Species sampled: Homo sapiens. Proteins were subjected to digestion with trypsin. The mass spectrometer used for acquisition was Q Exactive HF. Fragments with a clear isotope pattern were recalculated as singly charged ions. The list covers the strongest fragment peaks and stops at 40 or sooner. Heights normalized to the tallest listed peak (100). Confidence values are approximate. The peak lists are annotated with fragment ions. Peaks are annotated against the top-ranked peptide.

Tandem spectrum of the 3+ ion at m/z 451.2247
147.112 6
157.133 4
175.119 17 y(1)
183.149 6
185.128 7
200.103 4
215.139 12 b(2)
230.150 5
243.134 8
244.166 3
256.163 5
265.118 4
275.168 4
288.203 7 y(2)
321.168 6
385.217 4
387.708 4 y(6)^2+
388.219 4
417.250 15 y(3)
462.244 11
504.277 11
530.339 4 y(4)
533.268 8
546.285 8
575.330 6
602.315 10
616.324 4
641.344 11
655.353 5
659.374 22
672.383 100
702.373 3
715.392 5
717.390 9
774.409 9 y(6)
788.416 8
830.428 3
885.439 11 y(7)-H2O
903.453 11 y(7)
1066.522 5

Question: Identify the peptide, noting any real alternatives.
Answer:
1) LTYAEEDLELR (prob. 0.90)

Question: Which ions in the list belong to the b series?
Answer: b2.

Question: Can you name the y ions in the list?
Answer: y1, y2, y3, y4, y6 and y7.

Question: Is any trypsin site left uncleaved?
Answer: None present.